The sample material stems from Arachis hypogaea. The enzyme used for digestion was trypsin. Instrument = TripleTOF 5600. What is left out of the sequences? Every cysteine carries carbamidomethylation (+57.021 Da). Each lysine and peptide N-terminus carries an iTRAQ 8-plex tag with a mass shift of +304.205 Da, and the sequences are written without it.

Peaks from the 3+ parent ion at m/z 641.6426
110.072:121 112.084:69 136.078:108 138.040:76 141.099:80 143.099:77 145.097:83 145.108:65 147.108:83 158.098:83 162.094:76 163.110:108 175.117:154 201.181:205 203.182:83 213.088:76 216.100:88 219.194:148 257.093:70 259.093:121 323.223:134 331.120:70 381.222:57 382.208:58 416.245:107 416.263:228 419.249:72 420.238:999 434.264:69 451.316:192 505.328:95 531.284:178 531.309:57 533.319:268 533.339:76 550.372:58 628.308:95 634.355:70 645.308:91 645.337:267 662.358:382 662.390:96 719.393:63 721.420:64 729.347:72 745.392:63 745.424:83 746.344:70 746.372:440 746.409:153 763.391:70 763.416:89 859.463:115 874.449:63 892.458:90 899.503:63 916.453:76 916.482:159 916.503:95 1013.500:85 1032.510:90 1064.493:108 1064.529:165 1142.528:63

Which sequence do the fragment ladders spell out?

The precursor ion (m/z 641.6426, charge 3+) has a neutral mass of 1921.906 Da.

y ions: C-terminus first, starting mass water plus a proton (19.018):
y1 175.117: +156.099 = R
y3 416.263: +241.146 = a gap (could be L/I + Q, in either order)
y4 531.284: +115.021 = D
y5 645.337: +114.053 = N
y6 746.372: +101.035 = T
y7 859.463: +113.091 = L/I
y8 916.482: +57.019 = G
Gap from the last y ion to MH+: 1006.43 = a stretch that the mass alone does not identify

Here is the b series, read from the N-terminus and starting from a proton (1.007):
b1 420.238: +419.231 = D with the terminal +304.21
b2 533.319: +113.081 = L/I
b3 662.358: +129.039 = E
b4 763.416: +101.058 = T
b5 892.458: +129.042 = E
b7 1064.493: +172.035 = a gap (could be D + G, in either order)

Between the cleavages of b 892.458 and y 916.482, by the precursor mass: 114.98 = D

That gives DLETEDGLTND(241.146 Da)R; these steps do not settle the rest. Each L may be isoleucine.

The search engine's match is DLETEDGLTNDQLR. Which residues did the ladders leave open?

241.146 = QL (calculated 241.143)
Whole peptide: calculated 1921.954 Da, measured 1921.906.

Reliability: 0.99
Peak annotations:
112.084 → imm. R-17
158.098 → y1-17
175.117 → y1
216.100 → internal TN
331.120 → internal TND
416.263 → y3
420.238 → b1
505.328 → a2
531.284 → y4
533.319 → b2
628.308 → y5-17
634.355 → a3
645.337 → y5
662.358 → b3
729.347 → y6-17
745.392 → b4-18
746.372 → y6
763.416 → b4
859.463 → y7
874.449 → b5-18
892.458 → b5
916.482 → y8
1013.500 → y9-18
1064.493 → b7
1142.528 → y10-18